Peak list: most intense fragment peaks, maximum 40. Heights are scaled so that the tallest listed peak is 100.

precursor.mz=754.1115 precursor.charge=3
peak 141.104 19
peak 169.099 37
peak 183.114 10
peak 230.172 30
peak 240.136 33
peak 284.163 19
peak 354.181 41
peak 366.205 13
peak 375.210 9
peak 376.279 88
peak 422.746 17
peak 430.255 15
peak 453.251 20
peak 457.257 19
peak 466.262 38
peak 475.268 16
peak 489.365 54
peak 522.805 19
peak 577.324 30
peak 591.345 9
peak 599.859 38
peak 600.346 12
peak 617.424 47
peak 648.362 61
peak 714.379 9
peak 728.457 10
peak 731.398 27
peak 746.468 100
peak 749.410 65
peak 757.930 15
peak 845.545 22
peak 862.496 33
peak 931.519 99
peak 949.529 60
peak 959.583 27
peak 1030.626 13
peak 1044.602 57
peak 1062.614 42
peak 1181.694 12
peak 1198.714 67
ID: (+229.16)-EAFATLSLPAANVEQLK(+229.16) (prob. 0.99)
Mods: a TMT 6/10/11-plex tag on the N-terminus and a TMT 6/10/11-plex tag on K17
Monoisotopic mass: 2259.2880 Da
Matched intensity: 85%
Cleavages seen: 14 of 16
Precursor neutral mass: 2259.313 Da
Stretches of unproven order: E1-A2, P9-A10
Assigned peaks:
peak 141.104 19 PA-CO internal
peak 169.099 37 PA internal
peak 183.114 10 ?
peak 230.172 30 tag ion
peak 240.136 33 PAA internal
peak 284.163 19 ?
peak 354.181 41 PAAN internal
peak 366.205 13 ?
peak 375.210 9 ?
peak 376.279 88 y1
peak 422.746 17 ?
peak 430.255 15 b2
peak 453.251 20 PAANV internal
peak 457.257 19 ?
peak 466.262 38 ?
peak 475.268 16 ?
peak 489.365 54 y2
peak 522.805 19 ?
peak 577.324 30 b3
peak 591.345 9 y9-NH3(2+)
peak 599.859 38 y9(2+)
peak 600.346 12 ?
peak 617.424 47 y3
peak 648.362 61 b4
peak 714.379 9 ?
peak 728.457 10 y4-H2O
peak 731.398 27 b5-H2O
peak 746.468 100 y4
peak 749.410 65 b5
peak 757.930 15 ?
peak 845.545 22 y5
peak 862.496 33 b6
peak 931.519 99 b7-H2O
peak 949.529 60 b7
peak 959.583 27 y6
peak 1030.626 13 y7
peak 1044.602 57 b8-H2O
peak 1062.614 42 b8
peak 1181.694 12 y9-NH3
peak 1198.714 67 y9

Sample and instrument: TMT-labelled peptides; LC-MS/MS with Top10 HCD, isolation window 2, stepped collision energy 45, 60 min gradient. The protein sample was treated with trypsin for digestion. Spectra were acquired by HCD fragmentation.